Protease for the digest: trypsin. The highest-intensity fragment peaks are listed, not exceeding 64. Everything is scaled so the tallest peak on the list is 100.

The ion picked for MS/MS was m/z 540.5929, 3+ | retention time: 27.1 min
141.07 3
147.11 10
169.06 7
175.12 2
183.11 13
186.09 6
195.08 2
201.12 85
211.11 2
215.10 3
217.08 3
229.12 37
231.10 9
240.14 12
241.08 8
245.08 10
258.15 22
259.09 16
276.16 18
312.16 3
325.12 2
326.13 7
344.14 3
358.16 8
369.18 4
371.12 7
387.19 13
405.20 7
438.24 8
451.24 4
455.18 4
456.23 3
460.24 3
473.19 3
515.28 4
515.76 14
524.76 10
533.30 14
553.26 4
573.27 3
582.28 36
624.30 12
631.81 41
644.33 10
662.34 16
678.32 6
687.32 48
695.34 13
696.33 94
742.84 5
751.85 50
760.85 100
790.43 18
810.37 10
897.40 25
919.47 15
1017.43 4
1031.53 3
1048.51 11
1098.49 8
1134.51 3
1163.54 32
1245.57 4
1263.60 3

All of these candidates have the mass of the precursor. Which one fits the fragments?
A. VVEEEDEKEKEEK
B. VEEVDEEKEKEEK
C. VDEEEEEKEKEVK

The answer is B.

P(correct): 0.99
Fragment annotation: 147.11 = y1+, 201.12 = a2+, 211.11 = b2-H2O+, 215.10 = int. VD, 217.08 = int. DE-CO, 229.12 = b2+, 231.10 = int. EE-CO, 241.08 = int. EE-H2O, 245.08 = int. DE, 258.15 = y2-H2O+, 259.09 = int. EE, 276.16 = y2+, 326.13 = int. EVD-H2O, 344.14 = int. EVD, 358.16 = b3+, 387.19 = y3-H2O+, 405.20 = y3+, 451.24 = y7-H2O++, 460.24 = y7++, 473.19 = int. EEVD, 515.28 = y4-H2O+, 515.76 = y8-H2O++, 524.76 = y8++, 533.30 = y4+, 573.27 = y9-H2O++, 582.28 = y9++, 631.81 = y10++, 644.33 = y5-H2O+, 662.34 = y5+, 687.32 = y11-H2O++, 696.33 = y11++, 751.85 = y12-H2O++, 760.85 = y12++, 790.43 = y6+, 919.47 = y7+, 1048.51 = y8+, 1163.54 = y9+